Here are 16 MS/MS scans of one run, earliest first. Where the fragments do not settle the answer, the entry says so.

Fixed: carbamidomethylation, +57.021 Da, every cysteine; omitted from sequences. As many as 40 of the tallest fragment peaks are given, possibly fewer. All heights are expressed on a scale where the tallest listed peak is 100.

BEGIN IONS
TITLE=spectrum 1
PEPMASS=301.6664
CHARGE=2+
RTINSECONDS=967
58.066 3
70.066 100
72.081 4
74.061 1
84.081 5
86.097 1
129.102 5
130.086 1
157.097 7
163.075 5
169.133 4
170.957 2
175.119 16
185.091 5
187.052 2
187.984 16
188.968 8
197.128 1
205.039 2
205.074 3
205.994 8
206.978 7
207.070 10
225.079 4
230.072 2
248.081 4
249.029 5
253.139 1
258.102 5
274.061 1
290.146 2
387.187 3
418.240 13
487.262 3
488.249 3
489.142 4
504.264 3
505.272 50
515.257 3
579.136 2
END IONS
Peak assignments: none made
Proposed sequence: unidentified
Precursor neutral mass: 601.318 Da

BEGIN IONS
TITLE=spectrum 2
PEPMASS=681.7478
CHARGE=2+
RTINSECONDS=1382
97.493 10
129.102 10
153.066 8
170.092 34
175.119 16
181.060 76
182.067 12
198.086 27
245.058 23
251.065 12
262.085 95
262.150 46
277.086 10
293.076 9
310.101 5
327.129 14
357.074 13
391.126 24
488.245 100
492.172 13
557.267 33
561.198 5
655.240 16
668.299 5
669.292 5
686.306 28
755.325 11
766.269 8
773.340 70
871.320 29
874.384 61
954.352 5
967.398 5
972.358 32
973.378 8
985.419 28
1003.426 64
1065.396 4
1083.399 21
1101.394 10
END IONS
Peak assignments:
175.119	y1
198.086	b2-CH4SO
245.058	b2-NH3
262.085	b2
262.150	y2
277.086	M[Oxidation]E internal
327.129	b3-CH4SO
391.126	b3
488.245	y4
492.172	b4
557.267	y5-H3PO4
561.198	b5-H2O
655.240	y5
686.306	y6-H3PO4
766.269	y6-H2O
773.340	y7-H3PO4
871.320	y7
874.384	y8-H3PO4
954.352	y8-H2O
972.358	y8
1003.426	y9-H3PO4
1083.399	y9-H2O
1101.394	y9
Proposed sequence: NM[Oxidation]ETSES[Phospho]PESR, 99%
Chemical formula: C48H80N15O27PS
Intensity explained: 75%
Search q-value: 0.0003
Precursor neutral mass: 1361.481 Da

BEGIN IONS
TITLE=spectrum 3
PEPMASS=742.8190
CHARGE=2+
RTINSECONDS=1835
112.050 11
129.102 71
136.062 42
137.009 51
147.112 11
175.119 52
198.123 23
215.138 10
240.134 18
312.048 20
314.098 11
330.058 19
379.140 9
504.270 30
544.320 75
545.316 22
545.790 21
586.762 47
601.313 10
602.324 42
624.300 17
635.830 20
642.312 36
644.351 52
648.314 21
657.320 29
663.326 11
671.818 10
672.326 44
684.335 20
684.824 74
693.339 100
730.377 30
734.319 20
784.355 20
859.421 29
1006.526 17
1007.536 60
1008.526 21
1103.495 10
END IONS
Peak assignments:
175.119	y1
215.138	b2
544.320	y5
586.762	y11-H3PO4++
730.377	y7
859.421	y8
1103.495	y10
Proposed sequence: LTS[Phospho]DEEGEPSGKR, 90%
Chemical formula: C56H94N17O28P
Intensity explained: 20%
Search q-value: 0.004
Precursor neutral mass: 1483.623 Da

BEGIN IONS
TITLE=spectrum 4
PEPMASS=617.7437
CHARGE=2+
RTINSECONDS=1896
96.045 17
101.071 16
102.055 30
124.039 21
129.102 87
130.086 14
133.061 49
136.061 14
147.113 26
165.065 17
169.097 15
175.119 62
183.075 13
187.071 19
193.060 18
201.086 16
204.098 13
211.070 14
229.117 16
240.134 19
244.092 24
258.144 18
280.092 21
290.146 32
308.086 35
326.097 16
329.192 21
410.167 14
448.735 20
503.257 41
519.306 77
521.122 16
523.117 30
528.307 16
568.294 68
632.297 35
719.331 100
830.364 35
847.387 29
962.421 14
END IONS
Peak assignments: none made
Proposed sequence: no peptide assigned
Precursor neutral mass: 1233.473 Da

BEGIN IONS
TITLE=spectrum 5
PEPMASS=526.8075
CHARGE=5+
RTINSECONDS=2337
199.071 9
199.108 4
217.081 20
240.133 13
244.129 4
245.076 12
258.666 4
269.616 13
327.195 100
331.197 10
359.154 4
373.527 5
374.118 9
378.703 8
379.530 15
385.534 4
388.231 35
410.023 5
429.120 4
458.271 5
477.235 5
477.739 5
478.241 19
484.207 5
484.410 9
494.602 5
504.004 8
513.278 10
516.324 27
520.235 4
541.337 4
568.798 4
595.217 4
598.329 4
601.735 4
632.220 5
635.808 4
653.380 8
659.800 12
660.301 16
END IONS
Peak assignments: none made
Proposed sequence: unassigned
Precursor neutral mass: 2629.001 Da

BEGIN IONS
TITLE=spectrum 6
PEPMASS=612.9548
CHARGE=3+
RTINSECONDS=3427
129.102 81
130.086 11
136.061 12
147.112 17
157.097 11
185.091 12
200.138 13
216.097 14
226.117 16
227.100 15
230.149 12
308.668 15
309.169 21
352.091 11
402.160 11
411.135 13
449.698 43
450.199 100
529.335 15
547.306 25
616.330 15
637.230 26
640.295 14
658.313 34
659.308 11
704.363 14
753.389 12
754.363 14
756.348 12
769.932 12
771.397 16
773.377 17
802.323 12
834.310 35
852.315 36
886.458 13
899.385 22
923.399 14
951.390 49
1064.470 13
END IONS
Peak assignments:
226.117	y2-H2O
227.100	y2-NH3
402.160	GENT internal
411.135	b3
637.230	b5
756.348	y7-NH3
773.377	y7
834.310	b7-H2O
852.315	b7
886.458	y8
923.399	a8
951.390	b8
1064.470	b9
Proposed sequence: SRS[Phospho]PESQVIGENTKQP, 80%; or S[Phospho]RSPESQVIGENTKQP, 10%
These differ only in where the modification sits.
Precursor neutral mass: 1835.843 Da

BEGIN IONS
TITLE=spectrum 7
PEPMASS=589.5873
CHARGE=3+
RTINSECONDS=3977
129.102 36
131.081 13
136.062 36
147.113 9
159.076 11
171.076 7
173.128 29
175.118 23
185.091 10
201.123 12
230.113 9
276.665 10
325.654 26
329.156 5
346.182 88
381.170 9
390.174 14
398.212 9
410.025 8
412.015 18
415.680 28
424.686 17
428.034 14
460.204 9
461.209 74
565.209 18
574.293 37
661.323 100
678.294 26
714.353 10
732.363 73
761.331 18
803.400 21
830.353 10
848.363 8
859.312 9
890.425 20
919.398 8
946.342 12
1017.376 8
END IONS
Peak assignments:
131.081	SA-CO internal
159.076	SA internal
173.128	SI-CO internal
175.118	y1
201.123	SI internal
230.113	SAA internal
329.156	y3-NH3
346.182	y3
390.174	b7-H3PO4++
398.212	b4-H3PO4
461.209	y4
565.209	b5-H3PO4
574.293	y5
661.323	y6
678.294	b6-H3PO4
714.353	y7-H2O
732.363	y7
803.400	y8
859.312	b7-H2O
890.425	y9
946.342	b8-H2O
1017.376	b9-H2O
Proposed sequence: S[Phospho]RTAS[Phospho]LTSAASIDGNR, 50%; or SRT[Phospho]AS[Phospho]LTSAASIDGNR, 45%
These differ only in where the modification sits.
Precursor neutral mass: 1765.740 Da

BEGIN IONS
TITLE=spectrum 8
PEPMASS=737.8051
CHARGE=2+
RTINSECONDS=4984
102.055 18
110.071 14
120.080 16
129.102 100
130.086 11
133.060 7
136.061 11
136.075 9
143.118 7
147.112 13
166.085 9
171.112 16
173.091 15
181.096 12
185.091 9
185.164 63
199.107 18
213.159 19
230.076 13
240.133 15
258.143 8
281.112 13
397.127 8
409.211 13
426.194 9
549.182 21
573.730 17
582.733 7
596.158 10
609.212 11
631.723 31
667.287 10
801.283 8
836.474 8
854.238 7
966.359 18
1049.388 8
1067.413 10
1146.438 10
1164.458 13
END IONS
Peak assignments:
102.055	imm. E
120.080	imm. F
166.085	y1
185.164	a2
213.159	b2
281.112	y2
409.211	y3
582.733	y10-H3PO4++
596.158	PTS[Phospho]DD internal
631.723	y10++
667.287	y5
966.359	y8-H3PO4
1067.413	y9-H3PO4
1164.458	y10-H3PO4
Proposed sequence: VLPTS[Phospho]DDEEKDF, 90%; or VLPT[Phospho]SDDEEKDF, 5%
These differ only in where the modification sits.
Chemical formula: C60H92N13O28P
Intensity explained: 39%
Precursor neutral mass: 1473.596 Da

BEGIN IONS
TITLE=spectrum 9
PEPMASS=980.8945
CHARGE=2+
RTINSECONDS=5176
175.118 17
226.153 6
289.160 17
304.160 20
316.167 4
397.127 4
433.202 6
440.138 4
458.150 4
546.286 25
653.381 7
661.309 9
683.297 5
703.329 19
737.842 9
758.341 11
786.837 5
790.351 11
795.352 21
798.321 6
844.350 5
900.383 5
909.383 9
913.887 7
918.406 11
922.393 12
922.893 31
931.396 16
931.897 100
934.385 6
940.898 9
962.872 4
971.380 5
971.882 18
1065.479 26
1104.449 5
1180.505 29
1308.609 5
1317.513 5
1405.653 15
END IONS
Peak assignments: none made
Proposed sequence: none found
Precursor neutral mass: 1959.774 Da

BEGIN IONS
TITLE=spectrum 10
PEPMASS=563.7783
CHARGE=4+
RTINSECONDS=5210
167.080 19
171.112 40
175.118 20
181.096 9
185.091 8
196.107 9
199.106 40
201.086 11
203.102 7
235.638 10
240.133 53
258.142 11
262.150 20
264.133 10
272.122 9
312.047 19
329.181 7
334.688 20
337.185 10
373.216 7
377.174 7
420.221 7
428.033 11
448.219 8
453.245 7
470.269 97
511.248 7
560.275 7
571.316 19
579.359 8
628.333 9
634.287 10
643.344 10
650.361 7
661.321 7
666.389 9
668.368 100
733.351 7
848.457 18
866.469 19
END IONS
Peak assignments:
167.080	SP-H2O internal
171.112	AV internal
175.118	y1
181.096	PT-H2O internal
185.091	SP internal
199.106	PT internal
201.086	AE internal
235.638	y4++
240.133	b3-H2O
258.142	b3
272.122	AEA internal
329.181	b4
334.688	y6++
337.185	PPAA internal
373.216	y3
453.245	y4-NH3
470.269	y4
511.248	b6-H2O
571.316	y5
628.333	b7
643.344	y13-H3PO4++
650.361	y6-H2O
668.368	y6
848.457	y8-H2O
866.469	y8
Proposed sequence: GSLAEAVGSPPPAAT[Phospho]PTPTPPTR, 55%; or GSLAEAVGS[Phospho]PPPAATPTPTPPTR, 30%
These differ only in where the modification sits.
Precursor neutral mass: 2251.084 Da

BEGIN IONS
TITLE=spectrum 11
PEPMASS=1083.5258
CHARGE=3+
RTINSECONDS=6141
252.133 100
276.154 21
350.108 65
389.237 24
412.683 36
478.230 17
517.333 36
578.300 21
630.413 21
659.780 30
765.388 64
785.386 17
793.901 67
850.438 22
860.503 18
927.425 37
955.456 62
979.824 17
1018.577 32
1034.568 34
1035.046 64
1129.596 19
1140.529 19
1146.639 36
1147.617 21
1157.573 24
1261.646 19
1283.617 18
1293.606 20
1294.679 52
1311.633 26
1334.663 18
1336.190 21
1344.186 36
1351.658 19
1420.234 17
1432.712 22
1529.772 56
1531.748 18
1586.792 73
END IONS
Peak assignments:
276.154	y2
350.108	PAT[Phospho] internal
389.237	y3
517.333	y4
630.413	y5
765.388	y14++
785.386	y15-NH3++
793.901	y15++
850.438	y16++
860.503	y7
1018.577	y9
1129.596	y10-NH3
1140.529	b11-H3PO4
1146.639	y10
1261.646	y11
1294.679	y25-H3PO4++
1334.663	y25-H2O++
1432.712	y13
1529.772	y14
1586.792	y15
Proposed sequence: NVPAT[Phospho]PPRTGS[Phospho]PLTIGPGNDQSATEIKIEK, 80%; or NVPAT[Phospho]PPRT[Phospho]GSPLTIGPGNDQSATEIKIEK, 5%; or something else, 15%
These differ only in where the modification sits.
Precursor neutral mass: 3247.556 Da

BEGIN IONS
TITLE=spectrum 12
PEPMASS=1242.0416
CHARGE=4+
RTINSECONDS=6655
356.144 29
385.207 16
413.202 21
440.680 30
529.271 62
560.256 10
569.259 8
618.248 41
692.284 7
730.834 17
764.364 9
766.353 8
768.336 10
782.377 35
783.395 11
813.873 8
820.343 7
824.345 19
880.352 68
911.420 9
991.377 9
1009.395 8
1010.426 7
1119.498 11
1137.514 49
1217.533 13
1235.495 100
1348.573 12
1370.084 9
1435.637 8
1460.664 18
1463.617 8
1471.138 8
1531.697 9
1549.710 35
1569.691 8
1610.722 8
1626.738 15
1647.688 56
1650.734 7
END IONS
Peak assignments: none made
Proposed sequence: unassigned
Precursor neutral mass: 4964.137 Da

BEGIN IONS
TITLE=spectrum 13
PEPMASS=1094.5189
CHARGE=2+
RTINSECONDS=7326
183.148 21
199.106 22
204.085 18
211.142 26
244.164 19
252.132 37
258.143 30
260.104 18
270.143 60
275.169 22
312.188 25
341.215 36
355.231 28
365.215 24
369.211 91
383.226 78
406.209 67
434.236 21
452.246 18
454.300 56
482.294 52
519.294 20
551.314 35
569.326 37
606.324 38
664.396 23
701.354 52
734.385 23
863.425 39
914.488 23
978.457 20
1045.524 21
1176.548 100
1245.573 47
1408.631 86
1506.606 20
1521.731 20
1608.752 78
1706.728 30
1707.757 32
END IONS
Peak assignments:
183.148	a2
199.106	PT internal
211.142	b2
252.132	PTA-H2O internal
258.143	y2-NH3
260.104	MQ internal
270.143	PTA internal
275.169	y2
312.188	b3
355.231	a4
365.215	b4-H2O
369.211	PTAV internal
383.226	b4
406.209	y3
454.300	a5
482.294	b5
519.294	y4
551.314	b6-H2O
569.326	b6
606.324	y5
664.396	b7-H2O
734.385	y6
863.425	y7
914.488	b9-H3PO4
978.457	y8
1045.524	parent-H3PO4++
1176.548	y10
1245.573	y11-H3PO4
1408.631	y12-H3PO4
1506.606	y12
1608.752	y14-H3PO4
1706.728	y14
Proposed sequence: LPTAVSLYS[Phospho]PTDEQSIMQK, 99%
Chemical formula: C92H151N22O35PS
Intensity explained: 86%
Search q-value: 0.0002
Precursor neutral mass: 2187.023 Da

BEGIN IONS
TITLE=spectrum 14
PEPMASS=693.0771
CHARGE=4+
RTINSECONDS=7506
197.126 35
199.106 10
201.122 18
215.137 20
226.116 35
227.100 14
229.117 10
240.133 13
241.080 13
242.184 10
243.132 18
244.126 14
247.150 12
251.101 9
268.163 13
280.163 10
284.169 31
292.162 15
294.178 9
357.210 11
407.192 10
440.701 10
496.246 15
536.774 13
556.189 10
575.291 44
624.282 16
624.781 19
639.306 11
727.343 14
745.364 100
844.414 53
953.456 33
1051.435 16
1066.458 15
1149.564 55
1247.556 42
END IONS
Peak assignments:
197.126	PV internal
199.106	EP-CO internal
201.122	VT internal
215.137	TL internal
227.100	EP internal
242.184	b2
243.132	LE internal
251.101	YS internal
284.169	y2
496.246	y4
575.291	y11-H3PO4++
624.282	y11++
624.781	y11++ isotope
953.456	y9-H3PO4
1051.435	y9
1066.458	b10
1247.556	y11
Proposed sequence: LKSEGDDYSATLLEPVTSSLS[Phospho]PDHK, 60%; or LKSEGDDYSATLLEPVTS[Phospho]SLSPDHK, 15%; or LKSEGDDYSATLLEPVTSS[Phospho]LSPDHK, 10%; or LKSEGDDYSATLLEPVT[Phospho]SSLSPDHK, 5%
These differ only in where the modification sits.
Precursor neutral mass: 2768.279 Da

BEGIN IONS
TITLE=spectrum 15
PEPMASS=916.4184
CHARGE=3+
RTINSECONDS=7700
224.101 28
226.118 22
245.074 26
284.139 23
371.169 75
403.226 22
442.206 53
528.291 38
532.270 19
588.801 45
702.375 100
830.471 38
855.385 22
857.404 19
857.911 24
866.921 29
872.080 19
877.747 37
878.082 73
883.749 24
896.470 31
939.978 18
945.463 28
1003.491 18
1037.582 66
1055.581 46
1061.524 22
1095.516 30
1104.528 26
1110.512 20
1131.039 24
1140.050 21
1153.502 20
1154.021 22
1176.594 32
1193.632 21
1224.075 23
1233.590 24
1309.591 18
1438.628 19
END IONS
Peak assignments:
226.118	PQ internal
284.139	PW internal
371.169	b3
403.226	y3
442.206	b4
528.291	y9++
532.270	y4
702.375	y6
830.471	y7
857.404	y14++
857.911	y14++ isotope
883.749	parent-H3PO4+++
1003.491	y17-H3PO4++
1037.582	y9-H2O
1055.581	y9
1104.528	y19-H3PO4++
1140.050	y20-H3PO4++
1153.502	y19++
1309.591	b11
1438.628	b12
Proposed sequence: SPWASDFKDFQESS[Phospho]PQKGLEVER, 85%; or SPWASDFKDFQES[Phospho]SPQKGLEVER, 15%
These differ only in where the modification sits.
Chemical formula: C118H176N31O43P
Intensity explained: 54%
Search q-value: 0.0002
Precursor neutral mass: 2746.233 Da

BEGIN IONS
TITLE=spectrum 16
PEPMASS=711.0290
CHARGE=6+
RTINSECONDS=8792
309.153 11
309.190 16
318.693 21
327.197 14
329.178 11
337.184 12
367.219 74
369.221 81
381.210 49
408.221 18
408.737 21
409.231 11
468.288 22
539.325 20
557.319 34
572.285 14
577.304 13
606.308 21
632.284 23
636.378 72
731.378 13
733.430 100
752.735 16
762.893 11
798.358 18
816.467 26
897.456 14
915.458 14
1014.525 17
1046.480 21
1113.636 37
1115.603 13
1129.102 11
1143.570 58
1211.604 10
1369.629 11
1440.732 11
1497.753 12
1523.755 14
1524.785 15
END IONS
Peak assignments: none made
Proposed sequence: unassigned
Precursor neutral mass: 4260.130 Da

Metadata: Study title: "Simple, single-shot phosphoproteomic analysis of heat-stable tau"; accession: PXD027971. The study's record names Macaca mulatta and Rattus norvegicus. Heat-stable (boiled, high salt, beta-mercaptoethanol) brain lysate; DTT or TCEP reduction, iodoacetamide alkylation, trypsin digestion, C18 desalting; total or TiO2-enriched phosphopeptides; nanoAcquity C18 140 min gradient, Q Exactive Plus, top-20 DDA HCD. Proteins were digested with trypsin.